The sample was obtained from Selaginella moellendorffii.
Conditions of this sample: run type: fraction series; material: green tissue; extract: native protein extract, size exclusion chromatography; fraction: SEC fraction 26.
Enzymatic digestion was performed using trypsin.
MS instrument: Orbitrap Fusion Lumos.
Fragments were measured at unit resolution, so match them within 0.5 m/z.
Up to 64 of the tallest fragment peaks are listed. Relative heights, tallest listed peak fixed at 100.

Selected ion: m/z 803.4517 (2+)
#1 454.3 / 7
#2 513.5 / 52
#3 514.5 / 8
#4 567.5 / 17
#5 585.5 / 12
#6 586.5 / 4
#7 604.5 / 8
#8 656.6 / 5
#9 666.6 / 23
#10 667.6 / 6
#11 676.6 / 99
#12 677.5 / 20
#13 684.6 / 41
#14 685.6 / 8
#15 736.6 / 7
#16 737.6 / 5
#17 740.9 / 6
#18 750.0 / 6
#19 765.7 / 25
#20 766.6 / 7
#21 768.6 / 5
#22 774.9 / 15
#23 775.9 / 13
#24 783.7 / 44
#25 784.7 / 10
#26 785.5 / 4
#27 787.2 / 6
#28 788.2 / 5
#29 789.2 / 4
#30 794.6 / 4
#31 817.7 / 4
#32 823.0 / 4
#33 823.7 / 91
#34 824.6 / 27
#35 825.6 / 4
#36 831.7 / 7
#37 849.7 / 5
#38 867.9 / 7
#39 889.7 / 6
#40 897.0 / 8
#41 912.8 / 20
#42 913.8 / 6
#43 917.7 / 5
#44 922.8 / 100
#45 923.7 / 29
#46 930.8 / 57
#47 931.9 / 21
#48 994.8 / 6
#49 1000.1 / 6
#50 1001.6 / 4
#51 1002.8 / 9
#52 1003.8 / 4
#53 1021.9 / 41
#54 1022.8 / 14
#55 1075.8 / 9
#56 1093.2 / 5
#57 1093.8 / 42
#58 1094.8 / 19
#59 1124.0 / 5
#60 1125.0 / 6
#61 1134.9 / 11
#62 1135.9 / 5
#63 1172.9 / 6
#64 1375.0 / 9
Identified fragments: {"y5": 513.5, "y6 +Y": 676.6, "y7 +F": 823.7, "y8 +V": 922.8, "y9 +V": 1021.9, "y10 +L": 1134.9, "b6": 585.5, "b7 +V": 684.6, "b8 +V": 783.7, "b9 +F": 930.8, "b10 +Y": 1093.8, "b13 +PLA": 1375.0, "b6-H2O": 567.5, "b7-H2O": 666.6, "b8-H2O": 765.7, "b9-H2O": 912.8, "b10-H2O": 1075.8, "b11-H2O": 1172.9, "a7": 656.6, "p-H2O^2": 794.6, "y5 M+1": 514.5, "b6 M+1": 586.5, "b7-H2O M+1": 667.6, "y6 M+1": 677.5, "b7 M+1": 685.6, "b8-H2O M+1": 766.6, "b8 M+1": 784.7, "y7 M+1": 824.6, "b9-H2O M+1": 913.8, "y8 M+1": 923.7, "b9 M+1": 931.9, "y9 M+1": 1022.8, "b10 M+1": 1094.8, "y10 M+1": 1135.9}
Top hit: SLAEALVVFYPLAGR
Confidence: very strong, 99%
Close rivals: none found
Mods: none
Formula: C76H120N18O20
Precursor mass error: -2.4 ppm
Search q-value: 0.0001
Species: Selaginella moellendorffii
Neutral mass: 1604.889 Da
Residues the ladder does not order: S1-A5, P11-A13, G14-R15